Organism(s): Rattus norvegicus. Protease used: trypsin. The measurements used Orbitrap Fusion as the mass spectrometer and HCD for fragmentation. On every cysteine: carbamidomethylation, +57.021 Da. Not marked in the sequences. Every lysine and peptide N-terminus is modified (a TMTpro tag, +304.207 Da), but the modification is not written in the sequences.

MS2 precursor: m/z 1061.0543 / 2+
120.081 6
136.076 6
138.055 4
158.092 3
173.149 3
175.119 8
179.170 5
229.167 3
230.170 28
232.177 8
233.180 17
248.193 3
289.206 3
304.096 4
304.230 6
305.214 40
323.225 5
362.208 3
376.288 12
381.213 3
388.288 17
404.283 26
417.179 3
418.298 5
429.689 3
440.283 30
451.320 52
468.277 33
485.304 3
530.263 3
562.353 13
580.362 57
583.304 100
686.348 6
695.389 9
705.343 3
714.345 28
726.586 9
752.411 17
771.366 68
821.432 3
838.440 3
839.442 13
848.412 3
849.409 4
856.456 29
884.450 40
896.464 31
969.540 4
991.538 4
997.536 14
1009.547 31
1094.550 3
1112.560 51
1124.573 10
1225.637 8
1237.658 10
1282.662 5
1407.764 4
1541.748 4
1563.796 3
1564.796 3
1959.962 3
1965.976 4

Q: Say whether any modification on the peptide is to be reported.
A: None to report.

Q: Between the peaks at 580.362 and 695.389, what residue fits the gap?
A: The difference is 115.027, which corresponds to aspartate (D), residue mass 115.027.

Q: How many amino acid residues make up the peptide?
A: Residue count: 14.

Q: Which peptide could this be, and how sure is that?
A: YDMGILDLGSGDEK (confidence 99%)

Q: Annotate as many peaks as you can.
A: 583.304 = b_2+, 771.366 = b_4+, 580.362 = y_2+, 451.320 = y_1+, 1112.560 = b_7+, 884.450 = b_5+, 305.214 = intact tag, 468.277 = b_1+, 896.464 = y_6+, 1009.547 = y_7+, 440.283 = a_1+, 856.456 = a_5+, 714.345 = b_3+, 752.411 = y_4+, 997.536 = b_6+, 839.442 = y_5+, 562.353 = y_2-H2O+, 1237.658 = y_9+, 1124.573 = y_8+, 695.389 = y_3+, 1225.637 = b_8+, 686.348 = a_3+, 136.076 = imm Y, 1282.662 = b_9+, 969.540 = a_6+, 991.538 = y_7-H2O+, 304.096 = int(DMG), 1541.748 = b_12+, 1407.764 = y_11+, 821.432 = y_5-H2O+, 1094.550 = b_7-H2O+, 417.179 = int(DMGI)